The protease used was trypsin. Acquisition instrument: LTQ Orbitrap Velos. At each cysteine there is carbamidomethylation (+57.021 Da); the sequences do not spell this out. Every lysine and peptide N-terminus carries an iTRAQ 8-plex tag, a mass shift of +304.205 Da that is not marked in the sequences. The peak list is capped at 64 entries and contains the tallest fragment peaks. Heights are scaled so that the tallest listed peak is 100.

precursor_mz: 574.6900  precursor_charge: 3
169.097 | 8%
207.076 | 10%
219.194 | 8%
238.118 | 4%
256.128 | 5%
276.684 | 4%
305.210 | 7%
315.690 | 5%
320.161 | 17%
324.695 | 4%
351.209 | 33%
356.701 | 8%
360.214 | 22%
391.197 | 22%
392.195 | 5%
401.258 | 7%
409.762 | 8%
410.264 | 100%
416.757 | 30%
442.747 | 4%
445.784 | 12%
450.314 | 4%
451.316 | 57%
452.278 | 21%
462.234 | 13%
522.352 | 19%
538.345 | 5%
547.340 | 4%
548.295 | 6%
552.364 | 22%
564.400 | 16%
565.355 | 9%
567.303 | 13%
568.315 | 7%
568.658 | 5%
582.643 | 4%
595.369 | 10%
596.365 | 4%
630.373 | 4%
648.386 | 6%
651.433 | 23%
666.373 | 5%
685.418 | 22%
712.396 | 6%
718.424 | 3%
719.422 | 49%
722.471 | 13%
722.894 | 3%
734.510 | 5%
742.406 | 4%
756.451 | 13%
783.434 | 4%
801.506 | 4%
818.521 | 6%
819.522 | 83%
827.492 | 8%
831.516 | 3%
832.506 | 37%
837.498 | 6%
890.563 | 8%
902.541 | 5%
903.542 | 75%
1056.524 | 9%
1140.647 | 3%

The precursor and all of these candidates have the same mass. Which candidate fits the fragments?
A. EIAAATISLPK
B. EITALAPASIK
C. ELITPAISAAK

B
A count of matched b and y ions gives 2 for A, 13 for B and 3 for C.

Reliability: 99%
Explained peaks:
- y1, 451.316
- y2, 564.400
- y3, 651.433
- y4, 722.471
- y5, 819.522
- y5++, 410.264
- y6, 890.563
- y6++, 445.784
- b2, 547.340
- b3, 648.386
- b4, 719.422
- b5, 832.506
- b6, 903.542
- y5-H2O, 801.506
- y5-H2O++, 401.258
- b3-H2O, 630.373
- b9-H2O, 1140.647
- internal-AP, 169.097
- internal-PAS-H2O, 238.118
- internal-PAS, 256.128
- cleaved tag, 305.210